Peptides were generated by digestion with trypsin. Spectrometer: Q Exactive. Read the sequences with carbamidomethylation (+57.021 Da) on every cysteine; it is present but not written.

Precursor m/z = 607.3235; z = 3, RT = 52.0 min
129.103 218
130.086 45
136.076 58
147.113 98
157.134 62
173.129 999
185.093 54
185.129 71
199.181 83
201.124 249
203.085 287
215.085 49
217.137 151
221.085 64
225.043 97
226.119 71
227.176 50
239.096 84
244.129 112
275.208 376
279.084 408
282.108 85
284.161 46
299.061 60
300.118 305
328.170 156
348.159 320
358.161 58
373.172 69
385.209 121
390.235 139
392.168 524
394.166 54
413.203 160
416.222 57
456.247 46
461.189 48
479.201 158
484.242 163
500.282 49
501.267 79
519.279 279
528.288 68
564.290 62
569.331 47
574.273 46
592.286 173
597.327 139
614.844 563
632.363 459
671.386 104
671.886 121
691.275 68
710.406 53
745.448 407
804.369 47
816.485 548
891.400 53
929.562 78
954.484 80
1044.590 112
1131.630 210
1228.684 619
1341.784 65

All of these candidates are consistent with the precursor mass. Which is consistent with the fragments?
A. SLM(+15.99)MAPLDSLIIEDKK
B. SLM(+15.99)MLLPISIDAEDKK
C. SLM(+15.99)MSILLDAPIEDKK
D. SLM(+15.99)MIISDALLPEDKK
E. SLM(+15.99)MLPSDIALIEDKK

Select E (SLM(+15.99)MLPSDIALIEDKK).

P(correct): 95%
Fragment assignments:
147.113 → y1 +K
275.208 → y2 +K
390.235 → y3 +D
519.279 → y4 +E
632.363 → y5 +I
745.448 → y6 +L
816.485 → y7 +A
929.562 → y8 +I
1044.590 → y9 +D
1131.630 → y10 +S
1228.684 → y11 +P
614.844 → y11(2+)
671.386 → y12(2+) +L
201.124 → b2 +SL
348.159 → b3 +M(+15.99)
479.201 → b4 +M
592.286 → b5 +L
891.400 → b8 +PSD
129.103 → y1-18
130.086 → y1-17
501.267 → y4-18
284.161 → b3-64
461.189 → b4-18
528.288 → b5-64
574.273 → b5-18
173.129 → a2
564.290 → a5
157.134 → int. IA-28
185.093 → int. PS
185.129 → int. IA
199.181 → int. LI-28
227.176 → int. LI
244.129 → int. DK
279.084 → int. M(+15.99)M
282.108 → int. PSD-18
300.118 → int. PSD
358.161 → int. IED
373.172 → int. EDK
392.168 → int. LM(+15.99)M
413.203 → int. LPSD
484.242 → int. PSDIA
597.327 → int. PSDIAL
671.886 → y12(2+) 13C